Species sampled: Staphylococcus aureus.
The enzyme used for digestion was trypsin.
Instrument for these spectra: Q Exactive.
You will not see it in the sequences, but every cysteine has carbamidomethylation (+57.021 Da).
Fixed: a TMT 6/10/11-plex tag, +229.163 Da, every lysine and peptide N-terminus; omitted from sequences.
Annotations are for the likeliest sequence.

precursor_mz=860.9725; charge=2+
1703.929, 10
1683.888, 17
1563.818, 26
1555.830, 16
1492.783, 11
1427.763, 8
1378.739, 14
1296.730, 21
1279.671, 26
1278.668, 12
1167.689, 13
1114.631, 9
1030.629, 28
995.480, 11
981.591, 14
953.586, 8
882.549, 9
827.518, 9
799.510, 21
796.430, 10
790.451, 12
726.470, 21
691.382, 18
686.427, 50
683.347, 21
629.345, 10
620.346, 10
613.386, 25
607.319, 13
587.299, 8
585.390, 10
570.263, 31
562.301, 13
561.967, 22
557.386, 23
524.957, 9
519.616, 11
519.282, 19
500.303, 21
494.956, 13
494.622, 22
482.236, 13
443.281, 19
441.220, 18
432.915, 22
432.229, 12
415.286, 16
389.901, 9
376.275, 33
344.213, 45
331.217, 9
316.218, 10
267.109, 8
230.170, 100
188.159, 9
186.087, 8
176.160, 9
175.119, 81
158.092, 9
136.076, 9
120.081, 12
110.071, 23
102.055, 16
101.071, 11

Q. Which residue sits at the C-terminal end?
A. R, arginine.

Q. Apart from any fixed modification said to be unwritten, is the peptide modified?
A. Modifications to report: none.

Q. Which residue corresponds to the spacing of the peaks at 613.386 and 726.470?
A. gap=113.084; residue=leucine or isoleucine (L/I); residue mass=113.084

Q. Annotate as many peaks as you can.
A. 175.119 is y1 +R | 607.319 is y5 | 995.480 is y9 | 1278.668 is y12 +GLI | 344.213 is b1 +N | 443.281 is b2 +V | 500.303 is b3 +G | 613.386 is b4 +L | 726.470 is b5 +I | 827.518 is b6 +T | 1114.631 is b9 +ASE | 158.092 is y1-NH3 | 316.218 is a1 | 415.286 is a2 | 585.390 is a4 | 102.055 is immonium E | 120.081 is immonium F | 230.170 is whole tag

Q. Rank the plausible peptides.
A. {"NVGLITASEVFADR": "99%"}

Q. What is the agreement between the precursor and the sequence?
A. Expected m/z 860.9752; deviation -3.1 ppm.

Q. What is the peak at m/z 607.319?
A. The peak at m/z 607.319 is assigned to y5, which represents the last 5 residues (VFADR), charge 1+.

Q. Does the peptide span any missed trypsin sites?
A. Zero.